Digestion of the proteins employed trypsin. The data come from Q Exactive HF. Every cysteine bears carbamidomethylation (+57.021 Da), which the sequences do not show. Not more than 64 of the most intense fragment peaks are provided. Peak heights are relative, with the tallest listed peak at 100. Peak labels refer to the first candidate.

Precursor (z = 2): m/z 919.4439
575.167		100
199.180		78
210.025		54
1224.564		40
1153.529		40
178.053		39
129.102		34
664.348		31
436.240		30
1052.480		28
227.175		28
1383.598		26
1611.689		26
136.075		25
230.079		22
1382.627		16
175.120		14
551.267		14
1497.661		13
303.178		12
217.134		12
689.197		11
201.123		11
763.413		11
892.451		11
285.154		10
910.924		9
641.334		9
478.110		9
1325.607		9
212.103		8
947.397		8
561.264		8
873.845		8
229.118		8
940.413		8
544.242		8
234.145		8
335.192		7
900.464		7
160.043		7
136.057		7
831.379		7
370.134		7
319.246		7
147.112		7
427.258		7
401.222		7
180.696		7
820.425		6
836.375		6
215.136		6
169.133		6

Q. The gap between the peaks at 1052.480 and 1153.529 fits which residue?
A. The residue matching the gap of 101.049 is threonine (T), residue mass 101.048.

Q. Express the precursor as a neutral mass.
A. The neutral mass is 1836.873 Da, from (m/z − 1.00728) × 2.

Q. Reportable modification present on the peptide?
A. No.

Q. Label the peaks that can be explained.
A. 147.112 y(1) +K, 234.145 y(2) +S, 335.192 y(3) +T, 436.240 y(4) +T, 551.267 y(5) +D, 664.348 y(6) +L, 763.413 y(7) +V, 892.451 y(8) +E, 1052.480 y(9) +C, 1153.529 y(10) +T, 1224.564 y(11) +A, 1325.607 y(12) +T, 1382.627 y(13) +G, 1497.661 y(14) +D, 1611.689 y(15) +N, 227.175 b(2) +LI, 129.102 y(1)-H2O, 199.180 a(2), 910.924 parent-NH3²⁺, 201.123 int EV-CO, 229.118 int EV

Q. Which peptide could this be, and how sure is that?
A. LINDGTATCEVLDTTSK, probability 0.99